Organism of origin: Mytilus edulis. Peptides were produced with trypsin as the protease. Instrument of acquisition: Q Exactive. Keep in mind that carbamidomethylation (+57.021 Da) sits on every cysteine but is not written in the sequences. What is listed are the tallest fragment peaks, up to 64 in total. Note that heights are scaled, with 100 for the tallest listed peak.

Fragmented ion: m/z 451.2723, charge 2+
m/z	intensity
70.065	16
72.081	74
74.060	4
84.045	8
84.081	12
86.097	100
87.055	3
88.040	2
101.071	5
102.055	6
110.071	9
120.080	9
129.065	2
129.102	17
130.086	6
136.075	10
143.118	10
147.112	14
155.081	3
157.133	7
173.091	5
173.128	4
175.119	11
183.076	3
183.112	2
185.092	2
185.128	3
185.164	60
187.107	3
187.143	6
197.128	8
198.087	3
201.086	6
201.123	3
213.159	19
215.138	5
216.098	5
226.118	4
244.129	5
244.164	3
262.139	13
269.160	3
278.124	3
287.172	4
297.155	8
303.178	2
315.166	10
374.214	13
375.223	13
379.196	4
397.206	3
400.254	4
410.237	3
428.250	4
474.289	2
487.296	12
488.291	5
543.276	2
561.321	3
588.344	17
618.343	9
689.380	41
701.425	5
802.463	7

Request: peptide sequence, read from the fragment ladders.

The precursor has m/z 451.2723 and charge 2+, which gives a neutral mass of 900.530 Da.

In the y series, reading runs from the C-terminus and begins at water plus a proton (19.018):
y1 147.112: +128.094 = K
y2 262.139: +115.027 = D
y3 375.223: +113.084 = L/I
y4 474.289: +99.066 = V
y5 561.321: +87.032 = S
y6 618.343: +57.022 = G
y7 689.380: +71.037 = A
y8 802.463: +113.083 = L/I
Last y -> MH+ (whole peptide): 99.07 = V

From the N-terminus, the b series, with one proton (1.007) as its origin:
b2 213.159: +212.152 = a gap consistent with L/I + V
b? 428.250: +215.091 = a gap consistent with N + T, or Q + S

Peptide match VLAGSVIDK; calc. mass 900.528 Da. Note that the steps do not separate L from I.

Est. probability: 99%
Peak annotations: 72.081 [immonium V], 84.081 [immonium K-NH3], 86.097 [immonium L/I], 88.040 [immonium D], 101.071 [internal AG-CO], 129.065 [internal AG], 129.102 [y1-H2O+], 130.086 [y1-NH3+], 147.112 [y1+], 157.133 [internal LA-CO], 185.128 [internal LA], 185.164 [a2+], 187.107 [internal SV], 198.087 [internal AGS-H2O], 213.159 [b2+], 216.098 [internal AGS], 244.129 [y2-H2O+], 262.139 [y2+], 315.166 [internal AGSV], 375.223 [y3+], 400.254 [a5+], 410.237 [b5-H2O+], 428.250 [b5+], 474.289 [y4+], 561.321 [y5+], 618.343 [y6+], 689.380 [y7+], 802.463 [y8+]